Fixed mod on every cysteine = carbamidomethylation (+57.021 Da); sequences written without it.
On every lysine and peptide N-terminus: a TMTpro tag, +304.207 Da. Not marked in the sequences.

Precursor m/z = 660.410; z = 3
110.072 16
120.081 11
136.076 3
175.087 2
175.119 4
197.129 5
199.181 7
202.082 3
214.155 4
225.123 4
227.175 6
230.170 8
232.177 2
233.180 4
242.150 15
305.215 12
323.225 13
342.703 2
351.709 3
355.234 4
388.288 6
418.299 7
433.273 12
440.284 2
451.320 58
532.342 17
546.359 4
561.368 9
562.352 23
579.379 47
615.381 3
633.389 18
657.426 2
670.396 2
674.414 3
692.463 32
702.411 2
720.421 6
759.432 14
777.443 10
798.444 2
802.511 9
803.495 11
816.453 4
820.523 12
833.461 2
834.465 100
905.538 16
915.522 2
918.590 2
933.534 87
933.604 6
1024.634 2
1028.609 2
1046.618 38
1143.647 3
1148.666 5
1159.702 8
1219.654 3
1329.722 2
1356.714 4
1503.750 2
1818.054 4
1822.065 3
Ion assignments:
int(LL-CO)	199.181
int(SGG)	202.082
int(LQ-CO)	214.155
int(LL)	227.175
int(LQ)	242.150
cleaved tag	305.215
int(LLQ)	355.234
b(1)	433.273
y(1)	451.320
b(2)	532.342
y(2)-H2O	561.368
y(2)-NH3	562.352
y(2)	579.379
b(3)-H2O	615.381
b(3)	633.389
y(3)	692.463
b(4)-H2O	702.411
b(4)	720.421
b(5)-H2O	759.432
b(5)	777.443
y(4)-H2O	802.511
y(4)-NH3	803.495
b(6)-H2O	816.453
y(4)	820.523
b(6)	834.465
a(7)	905.538
b(7)-H2O	915.522
b(7)	933.534
y(5)	933.604
b(8)-H2O	1028.609
b(8)	1046.618
b(9)	1159.702
Putative IDs:
1) QVTSGGVLLQLQK (prob. 0.99)
PTMs: only the fixed ones
Molecular formula: C76[13C]14H157N19[15N]4O25
Theoretical neutral mass: 1978.2072 Da
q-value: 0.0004
From protein: Complement C1q subcomponent subunit C (C1QC, A0A9F5N0F3)
Organism: Python bivittatus

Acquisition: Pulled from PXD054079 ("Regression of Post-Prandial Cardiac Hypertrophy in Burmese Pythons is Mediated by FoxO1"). The material is from Python bivittatus. Experimental condition: material: heart ventricle tissue; mixed: pooled feeding timepoints (TMT multiplex). Protein digestion was performed with trypsin. The data come from Q Exactive HF-X. Charge deconvolution was applied to those fragments whose charge was readable.